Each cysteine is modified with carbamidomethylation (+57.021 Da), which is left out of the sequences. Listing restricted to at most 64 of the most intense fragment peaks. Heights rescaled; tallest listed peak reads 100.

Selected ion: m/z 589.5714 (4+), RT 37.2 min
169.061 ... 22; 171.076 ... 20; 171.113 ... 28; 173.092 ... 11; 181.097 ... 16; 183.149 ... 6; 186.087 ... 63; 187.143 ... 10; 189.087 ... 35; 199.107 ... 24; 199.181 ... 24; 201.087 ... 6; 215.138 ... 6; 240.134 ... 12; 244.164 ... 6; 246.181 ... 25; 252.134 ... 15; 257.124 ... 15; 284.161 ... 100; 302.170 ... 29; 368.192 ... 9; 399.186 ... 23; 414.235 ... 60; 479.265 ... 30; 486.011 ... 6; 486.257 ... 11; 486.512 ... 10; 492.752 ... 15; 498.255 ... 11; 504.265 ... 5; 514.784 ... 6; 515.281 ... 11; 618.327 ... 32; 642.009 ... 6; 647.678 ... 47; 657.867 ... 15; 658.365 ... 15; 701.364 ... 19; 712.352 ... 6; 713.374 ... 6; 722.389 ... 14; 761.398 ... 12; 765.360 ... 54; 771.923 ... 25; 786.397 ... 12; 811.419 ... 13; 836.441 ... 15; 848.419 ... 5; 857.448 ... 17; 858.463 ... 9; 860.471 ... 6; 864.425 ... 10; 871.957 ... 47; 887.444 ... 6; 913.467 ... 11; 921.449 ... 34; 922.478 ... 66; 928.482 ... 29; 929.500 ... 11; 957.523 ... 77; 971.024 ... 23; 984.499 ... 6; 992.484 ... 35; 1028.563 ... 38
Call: STILPTAEVEGTKAPVEKEEVK (secure)
Molecular formula: C103H175N25O37 | Precursor error: -0.7 ppm | Matched intensity: 59% | Protein's organism: Homo sapiens | Neutral mass: 2354.256 Da | Residues whose order the peaks leave open: S1-T2, G11-K13, E17-K18, V21-K22
Fragment ions: 171.08 = b2-H2O+, 171.11 = PT-CO internal, 173.09 = TA internal, 181.10 = PT-H2O internal, 187.14 = TI-CO internal, 189.09 = b2+, 199.11 = PT internal, 201.09 = AE internal, 215.14 = TI internal, 246.18 = y2+, 284.16 = b3-H2O+, 302.17 = b3+, 399.19 = PTAE internal, 479.27 = y8++, 486.26 = y4-H2O+, 498.26 = PTAEV internal, 504.27 = y4+, 514.78 = y9++, 647.68 = y18+++, 657.87 = y12++, 658.37 = y12++ M+1, 712.35 = PVEKEE internal, 713.37 = y13-H2O++, 722.39 = y13++, 761.40 = y6+, 771.92 = y14++, 836.44 = y15++, 860.47 = y7+, 871.96 = y16++, 913.47 = y17-H2O++, 922.48 = y17++, 957.52 = y8+, 971.02 = y18++, 1028.56 = y9+

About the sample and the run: The biological source of the sample is Homo sapiens. Conditions of this sample: material: aortic valve leaflet; extract: 4 M guanidine hydrochloride extract (core matrisome), deglycosylated. Cleavage enzyme: trypsin. Spectra from Q Exactive HF, fragmentation method HCD.